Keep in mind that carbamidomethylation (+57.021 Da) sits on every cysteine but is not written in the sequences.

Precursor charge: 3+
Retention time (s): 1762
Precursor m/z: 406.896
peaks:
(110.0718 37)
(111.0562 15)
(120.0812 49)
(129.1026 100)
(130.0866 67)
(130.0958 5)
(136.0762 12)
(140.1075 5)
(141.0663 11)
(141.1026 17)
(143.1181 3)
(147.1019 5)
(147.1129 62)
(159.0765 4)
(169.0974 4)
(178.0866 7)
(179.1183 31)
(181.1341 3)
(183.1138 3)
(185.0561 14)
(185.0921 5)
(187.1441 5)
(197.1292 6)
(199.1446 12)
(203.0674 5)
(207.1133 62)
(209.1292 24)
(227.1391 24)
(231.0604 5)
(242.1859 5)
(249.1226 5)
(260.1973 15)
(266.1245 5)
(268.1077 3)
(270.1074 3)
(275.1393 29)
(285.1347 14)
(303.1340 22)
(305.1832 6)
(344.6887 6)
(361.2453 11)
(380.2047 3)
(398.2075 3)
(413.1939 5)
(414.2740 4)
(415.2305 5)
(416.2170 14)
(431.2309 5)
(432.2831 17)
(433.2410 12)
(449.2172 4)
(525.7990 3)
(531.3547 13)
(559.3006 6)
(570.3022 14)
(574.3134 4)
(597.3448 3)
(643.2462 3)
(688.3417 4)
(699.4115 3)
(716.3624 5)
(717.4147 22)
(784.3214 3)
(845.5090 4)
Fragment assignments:
- 129.1026: y1-H2O
- 130.0866: y1-NH3
- 136.0762: immonium Y
- 147.1129: y1
- 183.1138: a2
- 242.1859: y2-H2O
- 260.1973: y2
- 361.2453: y3
- 414.2740: y4-H2O
- 432.2831: y4
- 531.3547: y5
- 699.4115: y7-H2O
- 717.4147: y7
- 845.5090: y8
Candidate sequences:
1) [Acetyl]-APYKGEVATLK (confidence 0.99)
Elemental formula: C56H91N13O17
From protein: Dihydropyrimidinase (DPYS, Q14117)
Protein's organism: Homo sapiens
Neutral mass: 1217.666 Da
Order not fixed by the main ion series: A1-Y3, G5-E6

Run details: Organism of origin: Homo sapiens. The digest was prepared with trypsin. Fragmentation was done with HCD.